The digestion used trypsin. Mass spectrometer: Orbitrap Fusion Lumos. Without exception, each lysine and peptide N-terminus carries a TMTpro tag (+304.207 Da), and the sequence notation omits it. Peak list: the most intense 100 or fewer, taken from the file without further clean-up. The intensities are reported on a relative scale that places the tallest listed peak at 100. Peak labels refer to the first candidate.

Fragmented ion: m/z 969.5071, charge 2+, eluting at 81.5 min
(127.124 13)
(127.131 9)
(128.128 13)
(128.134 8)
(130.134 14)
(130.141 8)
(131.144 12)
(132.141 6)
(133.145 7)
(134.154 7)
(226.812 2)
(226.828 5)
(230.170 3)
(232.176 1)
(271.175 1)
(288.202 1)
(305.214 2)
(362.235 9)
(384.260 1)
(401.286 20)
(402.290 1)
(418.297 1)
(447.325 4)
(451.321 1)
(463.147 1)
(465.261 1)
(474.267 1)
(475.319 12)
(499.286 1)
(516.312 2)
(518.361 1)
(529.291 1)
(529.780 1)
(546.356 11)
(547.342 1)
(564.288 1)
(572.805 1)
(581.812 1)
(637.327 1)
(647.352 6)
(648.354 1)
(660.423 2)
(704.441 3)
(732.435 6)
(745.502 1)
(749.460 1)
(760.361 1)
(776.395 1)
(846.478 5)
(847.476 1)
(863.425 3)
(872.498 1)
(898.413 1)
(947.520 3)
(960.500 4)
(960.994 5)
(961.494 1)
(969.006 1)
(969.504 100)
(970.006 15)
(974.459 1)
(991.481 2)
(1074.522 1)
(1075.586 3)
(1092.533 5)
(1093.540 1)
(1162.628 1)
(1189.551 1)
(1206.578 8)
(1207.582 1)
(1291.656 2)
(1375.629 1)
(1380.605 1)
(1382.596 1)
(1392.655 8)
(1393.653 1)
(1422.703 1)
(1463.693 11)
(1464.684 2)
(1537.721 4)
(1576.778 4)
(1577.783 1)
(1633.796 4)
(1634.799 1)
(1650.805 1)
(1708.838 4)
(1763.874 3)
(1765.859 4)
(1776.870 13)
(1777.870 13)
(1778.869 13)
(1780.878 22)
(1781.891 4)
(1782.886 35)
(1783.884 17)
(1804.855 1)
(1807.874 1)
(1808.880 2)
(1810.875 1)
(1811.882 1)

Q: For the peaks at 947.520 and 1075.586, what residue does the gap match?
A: The gap amounts to 128.066; the matching residue is glutamine (Q) at residue mass 128.059.

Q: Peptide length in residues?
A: 14 residues long.

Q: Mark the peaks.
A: 969.504 precursor^2+, 401.286 y3, 970.006 precursor^2+ isotope, 130.134 tag reporter, 128.128 tag reporter, 127.124 tag reporter, 475.319 b2, 131.144 tag reporter, 1463.693 y12, 546.356 b3, 127.131 tag reporter, 362.235 b1, 130.141 tag reporter, 1392.655 y11, 1206.578 y10, 128.134 tag reporter, 134.154 tag reporter, 133.145 tag reporter, 732.435 b4, 132.141 tag reporter, 647.352 y5, 1092.533 y9, 846.478 b5, 960.994 precursor-18^2+ isotope, 1537.721 b11, 447.325 a2, 960.500 precursor-18^2+, 1576.778 y13, 863.425 y7, 704.441 a4, 1075.586 b7, 947.520 b6, 1291.656 b9, 516.312 y4, 1464.684 y12 isotope, 991.481 y8, 305.214 whole tag, 288.202 y2, 499.286 y4-17, 1189.551 y10-17, 776.395 y6, 1650.805 b12, 1393.653 y11 isotope, 1207.582 y10 isotope, 271.175 y2-17, 518.361 a3, 384.260 y3-17, 402.290 y3 isotope, 648.354 y5 isotope, 1074.522 y9-18, 974.459 y8-17, 847.476 b5 isotope, 961.494 precursor-18^2+ 2nd isotope, 1422.703 b10, 1093.540 y9 isotope, 1577.783 y13 isotope, 463.147 int SEMD, 1375.629 y11-17

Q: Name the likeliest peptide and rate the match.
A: GIAWNTQSEMDLLR, confident, 99%

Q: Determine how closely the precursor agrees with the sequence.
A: Since the calculated m/z is 969.5073, the error works out to -0.3 ppm.